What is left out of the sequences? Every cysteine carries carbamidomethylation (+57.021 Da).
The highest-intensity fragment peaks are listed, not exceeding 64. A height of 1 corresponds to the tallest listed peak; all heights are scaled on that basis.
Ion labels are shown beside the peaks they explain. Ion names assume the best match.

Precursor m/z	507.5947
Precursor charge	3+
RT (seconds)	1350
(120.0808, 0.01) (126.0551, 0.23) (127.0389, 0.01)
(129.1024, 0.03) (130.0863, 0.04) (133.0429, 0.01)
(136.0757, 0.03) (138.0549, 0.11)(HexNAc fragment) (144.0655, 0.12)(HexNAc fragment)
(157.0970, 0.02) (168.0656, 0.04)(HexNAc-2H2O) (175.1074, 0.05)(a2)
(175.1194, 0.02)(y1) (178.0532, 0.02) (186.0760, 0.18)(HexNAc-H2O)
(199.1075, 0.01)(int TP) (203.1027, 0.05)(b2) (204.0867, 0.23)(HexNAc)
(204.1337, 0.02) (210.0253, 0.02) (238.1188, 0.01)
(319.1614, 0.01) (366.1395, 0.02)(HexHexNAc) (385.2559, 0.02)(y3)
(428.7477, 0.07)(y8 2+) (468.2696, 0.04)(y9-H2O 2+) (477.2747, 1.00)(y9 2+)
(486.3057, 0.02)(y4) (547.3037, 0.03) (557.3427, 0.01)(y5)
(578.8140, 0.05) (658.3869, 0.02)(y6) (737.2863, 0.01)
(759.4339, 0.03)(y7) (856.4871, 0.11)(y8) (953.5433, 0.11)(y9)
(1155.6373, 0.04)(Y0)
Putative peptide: TTPPTTATPIR and O-linked sugar of composition HexNAc1Hex1 (+365.132 Da), position not fixed by the fragments (prob. 0.90)
Measured neutral mass: 1519.762 Da

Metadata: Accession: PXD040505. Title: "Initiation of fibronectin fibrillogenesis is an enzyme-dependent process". Sample source (organism): Homo sapiens. The peptides result from digestion with trypsin. Ions fragmented via HCD.